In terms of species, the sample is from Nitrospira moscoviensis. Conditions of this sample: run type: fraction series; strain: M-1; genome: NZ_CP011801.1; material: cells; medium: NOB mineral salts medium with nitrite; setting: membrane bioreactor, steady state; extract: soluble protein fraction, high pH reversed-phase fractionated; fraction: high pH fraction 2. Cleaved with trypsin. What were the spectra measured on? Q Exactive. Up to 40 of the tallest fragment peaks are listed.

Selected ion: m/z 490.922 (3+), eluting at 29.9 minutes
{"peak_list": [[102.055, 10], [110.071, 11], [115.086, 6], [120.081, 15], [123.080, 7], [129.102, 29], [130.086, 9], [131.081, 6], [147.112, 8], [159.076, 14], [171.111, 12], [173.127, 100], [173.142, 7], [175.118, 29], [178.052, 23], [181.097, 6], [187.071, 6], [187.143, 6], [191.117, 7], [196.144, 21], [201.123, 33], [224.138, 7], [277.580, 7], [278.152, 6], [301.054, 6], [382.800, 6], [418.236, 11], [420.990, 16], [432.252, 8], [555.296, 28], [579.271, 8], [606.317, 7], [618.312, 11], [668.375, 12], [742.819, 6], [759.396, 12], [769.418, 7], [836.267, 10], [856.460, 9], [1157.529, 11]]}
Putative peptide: TVIGEDSTIHSGVR
Confidence: confident, 99%
Close rivals: none found
Modifications: none; Elemental formula: C61H103N19O23; Theoretical neutral mass: 1469.7474 Da; Matched intensity: 56%; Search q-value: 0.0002; Protein match: Bifunctional protein GlmU (glmU, A0A0K2GFU2); Protein positions: 311-324; Protein's organism: Nitrospira moscoviensis; Neutral mass: 1469.744 Da
Matched peaks: a2 (173.127), b2 (201.123), y1 (175.118), y5 (555.296), int GE-CO (159.076), int IG (171.111), y6 (668.375), y11 (1157.529), imm H (110.071), y4 (418.236), imm E (102.055), y8 (856.460), y11 2+ (579.271), y7 (769.418), int GE (187.071), y5 2+ (278.152)